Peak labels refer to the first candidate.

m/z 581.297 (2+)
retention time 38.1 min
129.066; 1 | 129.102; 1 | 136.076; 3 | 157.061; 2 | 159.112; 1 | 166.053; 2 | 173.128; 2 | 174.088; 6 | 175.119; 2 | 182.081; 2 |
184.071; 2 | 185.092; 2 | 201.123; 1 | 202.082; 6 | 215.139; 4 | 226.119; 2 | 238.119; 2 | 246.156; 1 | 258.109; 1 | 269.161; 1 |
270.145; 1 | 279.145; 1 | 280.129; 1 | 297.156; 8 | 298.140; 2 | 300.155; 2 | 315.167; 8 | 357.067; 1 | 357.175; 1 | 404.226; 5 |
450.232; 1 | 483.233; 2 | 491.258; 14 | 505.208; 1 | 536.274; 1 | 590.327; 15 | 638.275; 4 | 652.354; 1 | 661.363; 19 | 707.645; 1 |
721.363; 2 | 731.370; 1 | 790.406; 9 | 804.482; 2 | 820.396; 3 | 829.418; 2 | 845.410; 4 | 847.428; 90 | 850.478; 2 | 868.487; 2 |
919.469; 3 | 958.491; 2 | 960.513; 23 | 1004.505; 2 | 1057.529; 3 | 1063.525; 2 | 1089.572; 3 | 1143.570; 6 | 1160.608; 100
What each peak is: 175.119 [y1]; 246.156 [y2]; 404.226 [y4]; 491.258 [y5]; 590.327 [y6]; 661.363 [y7]; 790.406 [y8]; 847.428 [y9]; 960.513 [y10]; 202.082 [b2]; 315.167 [b3]; 829.418 [y9-H2O]; 184.071 [b2-H2O]; 297.156 [b3-H2O]; 298.140 [b3-NH3]; 174.088 [a2]; 173.128 [internal-SI-CO]; 201.123 [internal-SI]; 258.109 [internal-GEA]; 300.155 [internal-IGE]; 357.175 [internal-GEAV]
Top candidate: NSIGEAVSGTAR (prob. 0.99)
Elemental formula: C46H80N16O19; Explained intensity: 55%; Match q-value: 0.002; Measured neutral mass: 1160.579 Da

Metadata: Origin (species): Homo sapiens. Experimental condition: material: primary tumor tissue (colon); clinical group: colorectal adenocarcinoma; extract: HLA class I peptides (W6/32 immunoprecipitation). Undigested sample; no protease applied. The experiment used Orbitrap Ascend as its mass spectrometer.